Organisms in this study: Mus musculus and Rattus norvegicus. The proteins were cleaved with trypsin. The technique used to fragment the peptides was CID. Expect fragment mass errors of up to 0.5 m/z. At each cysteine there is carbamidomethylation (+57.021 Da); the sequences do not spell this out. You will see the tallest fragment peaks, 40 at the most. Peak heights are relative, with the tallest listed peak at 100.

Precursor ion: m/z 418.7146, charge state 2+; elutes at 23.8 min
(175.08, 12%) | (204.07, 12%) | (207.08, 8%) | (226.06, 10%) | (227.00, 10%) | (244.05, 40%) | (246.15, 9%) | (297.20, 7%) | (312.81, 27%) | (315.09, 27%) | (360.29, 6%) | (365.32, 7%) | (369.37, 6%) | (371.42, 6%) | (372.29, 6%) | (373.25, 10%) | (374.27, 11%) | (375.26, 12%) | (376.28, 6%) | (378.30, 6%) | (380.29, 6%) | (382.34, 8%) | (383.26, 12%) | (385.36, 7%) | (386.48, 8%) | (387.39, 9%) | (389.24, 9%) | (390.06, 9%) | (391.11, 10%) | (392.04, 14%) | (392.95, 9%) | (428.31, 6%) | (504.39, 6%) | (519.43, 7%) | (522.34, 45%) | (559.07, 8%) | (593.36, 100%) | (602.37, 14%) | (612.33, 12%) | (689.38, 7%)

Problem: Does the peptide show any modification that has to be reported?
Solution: None to report.

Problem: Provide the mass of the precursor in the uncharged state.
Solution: 835.415 Da, from (m/z − 1.00728) × 2.

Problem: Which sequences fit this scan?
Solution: DQALYAR, 99%

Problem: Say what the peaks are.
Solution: 175.08: y1, 226.06: b2-H2O, 227.00: b2-NH3, 244.05: b2, 246.15: y2, 315.09: b3, 391.11: y3-H2O, 428.31: b4, 522.34: y4, 593.36: y5